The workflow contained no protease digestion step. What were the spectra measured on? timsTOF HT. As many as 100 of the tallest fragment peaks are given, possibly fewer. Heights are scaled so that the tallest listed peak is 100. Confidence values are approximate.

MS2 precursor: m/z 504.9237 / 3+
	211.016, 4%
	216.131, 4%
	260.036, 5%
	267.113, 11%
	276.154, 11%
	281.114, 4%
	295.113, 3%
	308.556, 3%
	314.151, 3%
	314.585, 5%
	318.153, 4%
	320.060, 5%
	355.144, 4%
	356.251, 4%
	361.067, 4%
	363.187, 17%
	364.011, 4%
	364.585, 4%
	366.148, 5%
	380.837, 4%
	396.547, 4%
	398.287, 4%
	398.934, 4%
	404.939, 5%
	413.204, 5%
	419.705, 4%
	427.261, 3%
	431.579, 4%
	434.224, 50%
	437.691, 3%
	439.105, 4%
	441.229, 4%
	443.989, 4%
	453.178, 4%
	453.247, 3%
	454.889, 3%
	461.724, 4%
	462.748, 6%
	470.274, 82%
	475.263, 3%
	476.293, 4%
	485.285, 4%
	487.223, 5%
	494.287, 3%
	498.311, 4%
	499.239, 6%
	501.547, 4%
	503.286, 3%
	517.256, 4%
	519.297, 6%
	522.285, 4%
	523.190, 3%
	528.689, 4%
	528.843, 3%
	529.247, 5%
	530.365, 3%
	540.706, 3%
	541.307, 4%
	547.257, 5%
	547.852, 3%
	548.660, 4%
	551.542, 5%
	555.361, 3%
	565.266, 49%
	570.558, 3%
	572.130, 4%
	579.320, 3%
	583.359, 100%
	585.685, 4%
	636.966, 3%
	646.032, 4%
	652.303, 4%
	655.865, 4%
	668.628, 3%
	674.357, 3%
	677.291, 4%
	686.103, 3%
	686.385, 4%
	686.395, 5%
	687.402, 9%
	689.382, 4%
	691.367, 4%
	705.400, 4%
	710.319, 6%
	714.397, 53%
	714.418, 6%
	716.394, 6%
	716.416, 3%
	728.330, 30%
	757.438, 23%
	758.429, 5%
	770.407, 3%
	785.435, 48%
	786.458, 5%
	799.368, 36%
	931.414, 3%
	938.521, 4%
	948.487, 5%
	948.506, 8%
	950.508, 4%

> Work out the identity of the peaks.
276.154 y2+, 363.187 y3+, 434.224 y4+, 565.266 y5+, 728.330 y6+, 799.368 y7+, 470.274 b4+, 583.359 b5+, 714.397 b6+, 785.435 b7+, 948.506 b8+, 547.257 y5-H2O+, 710.319 y6-H2O+, 453.247 b4-NH3+, 674.357 b12-H2O++, 555.361 a5+, 757.438 a7+, 295.113 int. YM, 366.148 int. MAY, 453.178 int. YMAS

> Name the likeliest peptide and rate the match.
RVVDLMAYMASKE
Certainty: 99%
Also possible: nothing close

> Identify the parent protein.
Glyceraldehyde-3-phosphate dehydrogenase (Gapdh, P16858), residues 321 to 333 (other genes whose proteins hold it: 3).

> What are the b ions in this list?
b4, b5, b6, b7 and b8.

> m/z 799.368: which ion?
Peak at m/z 799.368, assigned y7+: the last 7 residues (AYMASKE), charge 1+.